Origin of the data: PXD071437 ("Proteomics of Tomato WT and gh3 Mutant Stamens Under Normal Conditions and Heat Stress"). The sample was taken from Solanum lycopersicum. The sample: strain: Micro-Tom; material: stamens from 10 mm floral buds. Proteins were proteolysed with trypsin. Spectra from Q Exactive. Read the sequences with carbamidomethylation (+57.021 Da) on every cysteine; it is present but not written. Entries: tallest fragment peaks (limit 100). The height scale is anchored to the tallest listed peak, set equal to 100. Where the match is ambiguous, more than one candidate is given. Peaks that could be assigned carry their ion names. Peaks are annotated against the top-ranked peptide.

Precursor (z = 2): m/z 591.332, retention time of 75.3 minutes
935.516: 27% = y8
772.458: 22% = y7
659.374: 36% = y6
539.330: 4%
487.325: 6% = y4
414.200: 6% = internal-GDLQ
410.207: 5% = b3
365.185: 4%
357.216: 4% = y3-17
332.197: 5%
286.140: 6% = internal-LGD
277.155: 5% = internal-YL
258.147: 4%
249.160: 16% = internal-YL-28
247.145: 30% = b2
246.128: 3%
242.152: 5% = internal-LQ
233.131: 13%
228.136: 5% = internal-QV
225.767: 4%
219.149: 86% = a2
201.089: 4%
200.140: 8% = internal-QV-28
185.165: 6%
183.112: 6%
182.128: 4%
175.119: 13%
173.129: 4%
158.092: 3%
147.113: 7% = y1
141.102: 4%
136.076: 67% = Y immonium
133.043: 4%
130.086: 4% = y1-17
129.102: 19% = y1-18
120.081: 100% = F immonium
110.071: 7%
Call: FVYLGDLQVK 99%
Mods: none
Calculated mass: 1180.6492 Da
Matched intensity: 84%
Bonds covered: 5 of 9
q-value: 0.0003
From protein: glucomannan 4-beta-mannosyltransferase (LOC101245618, A0A3Q7IZC8)
Position in protein: 294-303
Species: Solanum lycopersicum
Measured neutral mass: 1180.649 Da